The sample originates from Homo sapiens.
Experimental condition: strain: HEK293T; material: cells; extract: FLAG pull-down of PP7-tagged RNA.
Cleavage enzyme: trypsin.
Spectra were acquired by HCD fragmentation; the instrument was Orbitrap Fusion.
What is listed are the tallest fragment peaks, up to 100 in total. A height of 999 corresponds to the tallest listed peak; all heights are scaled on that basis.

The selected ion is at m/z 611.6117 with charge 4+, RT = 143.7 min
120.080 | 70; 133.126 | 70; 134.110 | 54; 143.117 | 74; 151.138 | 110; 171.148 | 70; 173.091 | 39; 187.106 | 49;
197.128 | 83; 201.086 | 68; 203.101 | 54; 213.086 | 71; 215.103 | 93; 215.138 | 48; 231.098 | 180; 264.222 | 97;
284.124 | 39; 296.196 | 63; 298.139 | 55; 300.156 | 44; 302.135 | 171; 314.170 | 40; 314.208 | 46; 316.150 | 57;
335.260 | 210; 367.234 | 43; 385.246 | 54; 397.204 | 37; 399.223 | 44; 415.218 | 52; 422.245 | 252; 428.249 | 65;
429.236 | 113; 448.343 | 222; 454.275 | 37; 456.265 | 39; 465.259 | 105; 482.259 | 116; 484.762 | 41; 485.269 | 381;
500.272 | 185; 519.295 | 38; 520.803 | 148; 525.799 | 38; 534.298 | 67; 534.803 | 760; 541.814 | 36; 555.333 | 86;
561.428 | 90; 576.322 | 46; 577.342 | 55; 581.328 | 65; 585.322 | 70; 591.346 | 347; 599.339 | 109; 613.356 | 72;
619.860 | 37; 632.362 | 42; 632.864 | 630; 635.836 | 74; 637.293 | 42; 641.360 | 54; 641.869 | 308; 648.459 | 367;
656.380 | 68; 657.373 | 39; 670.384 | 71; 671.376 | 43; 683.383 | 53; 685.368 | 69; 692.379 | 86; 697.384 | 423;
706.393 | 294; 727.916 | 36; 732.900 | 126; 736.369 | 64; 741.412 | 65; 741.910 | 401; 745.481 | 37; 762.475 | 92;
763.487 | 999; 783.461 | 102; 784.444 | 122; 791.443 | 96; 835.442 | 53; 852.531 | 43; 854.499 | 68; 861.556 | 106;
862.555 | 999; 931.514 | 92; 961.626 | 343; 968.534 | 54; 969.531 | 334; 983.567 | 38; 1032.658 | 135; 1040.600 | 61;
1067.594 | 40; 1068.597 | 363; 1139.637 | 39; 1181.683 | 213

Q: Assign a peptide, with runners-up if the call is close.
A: TK[Label:2H(4)]VHAELADVLTEAVVDSILAIK[Label:2H(4)] (0.99)

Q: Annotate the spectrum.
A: y1-H2O 133.126, y1-NH3 134.110, y1 151.138, int(AE-CO) 173.091, int(DV-CO) 187.106, int(LT-H2O) 197.128, int(AE) 201.086, int(TE-CO) 203.101, int(TE-H2O) 213.086, int(DV) 215.103, int(LT) 215.138, int(TE) 231.098, y2 264.222, int(TEA-H2O) 284.124, int(VLT-H2O) 296.196, int(DSI-H2O) 298.139, int(LAD) 300.156, int(TEA) 302.135, int(AEL) 314.170, int(VLT) 314.208, int(DSI) 316.150, y3 335.260, int(SILA) 385.246, int(LADV) 399.223, int(LTEA) 415.218, b12^3 428.249, int(DVLT) 429.236, y4 448.343, b9^2 485.269, b10-H2O^2 525.799, b10^2 534.803, y5 561.428, b11^2 591.346, b12-H2O^2 632.864, b12^2 641.869, y6 648.459, b6 670.384, b13-H2O^2 697.384, b13^2 706.393, b14-H2O^2 732.900, b14^2 741.910, y7-H2O 745.481, y7 763.487, b7 783.461, b15^2 791.443, b8 854.499, y8 862.555, y9 961.626, b9 969.531, y10 1032.658, a10 1040.600, b10 1068.597, b11 1181.683